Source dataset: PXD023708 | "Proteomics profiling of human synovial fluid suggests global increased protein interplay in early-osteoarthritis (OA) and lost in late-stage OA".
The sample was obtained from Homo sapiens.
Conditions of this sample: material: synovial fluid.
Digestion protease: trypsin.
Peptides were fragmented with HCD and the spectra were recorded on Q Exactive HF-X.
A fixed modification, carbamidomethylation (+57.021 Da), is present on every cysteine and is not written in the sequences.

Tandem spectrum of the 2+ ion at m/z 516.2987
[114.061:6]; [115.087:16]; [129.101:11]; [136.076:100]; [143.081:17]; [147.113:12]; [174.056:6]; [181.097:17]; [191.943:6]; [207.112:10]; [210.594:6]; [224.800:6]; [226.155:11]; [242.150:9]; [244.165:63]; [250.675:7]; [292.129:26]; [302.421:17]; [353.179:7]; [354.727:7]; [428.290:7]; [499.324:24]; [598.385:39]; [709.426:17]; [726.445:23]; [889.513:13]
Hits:
* AAYQVAALPK	secure
PTMs: none
Elemental formula: C48H78N12O13
Calculated monoisotopic mass: 1030.5811 Da
Protein match: 2-iminobutanoate/2-iminopropanoate deaminase (RIDA, P52758)
Species: Homo sapiens
Measured neutral mass: 1030.583 Da
Order not fixed by the main ion series: A7-L8
What each peak is: 115.09 a2; 129.10 y1-H2O; 136.08 Imm-Y; 143.08 b2; 147.11 y1; 226.16 y2-H2O; 242.15 VAA internal; 244.17 y2; 292.13 YQ internal; 428.29 y4; 499.32 y5; 598.39 y6; 709.43 y7-NH3; 726.45 y7; 889.51 y8